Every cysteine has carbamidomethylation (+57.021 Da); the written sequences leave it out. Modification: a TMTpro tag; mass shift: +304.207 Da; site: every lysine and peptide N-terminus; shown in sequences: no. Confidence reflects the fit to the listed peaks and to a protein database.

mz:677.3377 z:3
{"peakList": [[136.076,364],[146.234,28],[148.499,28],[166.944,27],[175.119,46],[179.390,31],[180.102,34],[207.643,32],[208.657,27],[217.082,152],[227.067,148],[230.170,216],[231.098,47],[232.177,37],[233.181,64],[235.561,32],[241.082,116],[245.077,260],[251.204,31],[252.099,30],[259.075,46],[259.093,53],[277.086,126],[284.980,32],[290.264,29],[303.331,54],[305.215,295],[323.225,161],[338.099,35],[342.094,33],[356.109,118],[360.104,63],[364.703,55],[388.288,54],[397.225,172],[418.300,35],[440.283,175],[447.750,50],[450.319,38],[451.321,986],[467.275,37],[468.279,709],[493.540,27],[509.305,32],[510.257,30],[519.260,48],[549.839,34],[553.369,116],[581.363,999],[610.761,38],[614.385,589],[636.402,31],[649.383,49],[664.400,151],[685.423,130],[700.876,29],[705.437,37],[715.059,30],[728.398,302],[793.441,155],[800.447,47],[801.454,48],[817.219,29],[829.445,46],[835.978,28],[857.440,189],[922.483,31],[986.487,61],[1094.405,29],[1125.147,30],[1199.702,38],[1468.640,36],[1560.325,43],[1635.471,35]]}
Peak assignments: 136.076 imm. Y | 217.082 int(ED-28) | 227.067 int(ED-18) | 231.098 int(EE-28) | 241.082 int(EE-18) | 245.077 int(ED) | 259.075 int(M(+15.99)E-18) | 259.093 int(EE) | 277.086 int(M(+15.99)E) | 305.215 cleaved tag | 342.094 int(DED-18) | 360.104 int(DED) | 440.283 a1 | 451.321 y1 | 468.279 b1 | 553.369 a2 | 581.363 b2 | 614.385 y2 | 664.400 b3-64 | 685.423 y3 | 728.398 b3 | 793.441 b4-64 | 800.447 y4 | 801.454 y4 M+1 | 829.445 a4 | 857.440 b4 | 922.483 b5-64 | 986.487 b5
Peptide matches:
* YLM(+15.99)EEDEDAYK (99%)
Calculated mass: 2028.9847 Da | Bonds covered: 9 of 10 | Residues the ladder does not order: D6-E7

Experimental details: Sample source (organism): Rattus norvegicus. The sample: material: whole brain. Digestion: trypsin. Spectra from Orbitrap Fusion, fragmentation method HCD.